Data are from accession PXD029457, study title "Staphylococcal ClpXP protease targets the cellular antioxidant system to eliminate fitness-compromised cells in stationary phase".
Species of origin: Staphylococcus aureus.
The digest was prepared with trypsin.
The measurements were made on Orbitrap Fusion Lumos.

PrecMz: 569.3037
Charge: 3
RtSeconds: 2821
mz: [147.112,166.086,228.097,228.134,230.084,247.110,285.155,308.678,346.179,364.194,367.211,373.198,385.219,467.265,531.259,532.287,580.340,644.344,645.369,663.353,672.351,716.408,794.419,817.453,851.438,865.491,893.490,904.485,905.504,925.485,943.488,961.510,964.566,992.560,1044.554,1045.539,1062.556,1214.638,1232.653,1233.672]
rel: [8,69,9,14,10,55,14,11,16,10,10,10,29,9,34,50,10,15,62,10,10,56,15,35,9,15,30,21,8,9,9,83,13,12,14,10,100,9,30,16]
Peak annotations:
  147.112 y1
  385.219 y3
  532.287 y4
  645.369 y5
  716.408 y6
  817.453 y7
  904.485 y8
  961.510 y9
  1062.556 y10
  1232.653 y12
  247.110 b2
  346.179 b3
  531.259 b5
  644.344 b6
  367.211 y3-H2O
  943.488 y9-H2O
  1044.554 y10-H2O
  1045.539 y10-NH3
  1214.638 y12-H2O
  672.351 y13-NH3++
  580.340 b6-CH4SO
  228.134 VQ internal
  285.155 VQG internal
Best match: VM[+15.9949]VQGITGSTALFHTK (99%)
Error: +1.4 ppm
Matched intensity: 72%
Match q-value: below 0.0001
Protein: Succinate--CoA ligase [ADP-forming] subunit alpha (sucD, P66866)
Protein positions: 11-26
Organism: Staphylococcus aureus
Measured neutral mass: 1704.889 Da
Order not fixed by the main ion series: V1-M2, H14-T15